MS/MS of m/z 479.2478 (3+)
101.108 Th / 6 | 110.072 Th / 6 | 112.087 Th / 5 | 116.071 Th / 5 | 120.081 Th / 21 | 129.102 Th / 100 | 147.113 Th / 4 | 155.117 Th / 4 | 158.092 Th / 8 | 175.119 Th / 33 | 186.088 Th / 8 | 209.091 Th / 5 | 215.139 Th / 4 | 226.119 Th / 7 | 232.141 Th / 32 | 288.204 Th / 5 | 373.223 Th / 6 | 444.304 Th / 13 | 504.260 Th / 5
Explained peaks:
| m/z | ion |
|---|---|
| 175.119 | y1 +R |
| 288.204 | y2 +I |
| 444.304 | y3 +R |
| 373.223 | y6++ +VSD |
| 158.092 | y1-NH3 |
| 226.119 | b2-NH3 |
| 101.108 | a1 |
| 112.087 | imm(R-NH3) |
| 120.081 | imm(F) |
First choice: KNADFDVSDRIR, probability 90%
Modifications: none | Molecular formula: C60H98N20O21 | Error: +0.0 ppm | Share of listed intensity explained: 37% | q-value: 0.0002 | Measured neutral mass: 1434.722 Da

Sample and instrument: The sample material stems from Microbacterium sp. Conditions of this sample: strain: HG3. Protease for the digest: trypsin. Acquired on Q Exactive HF.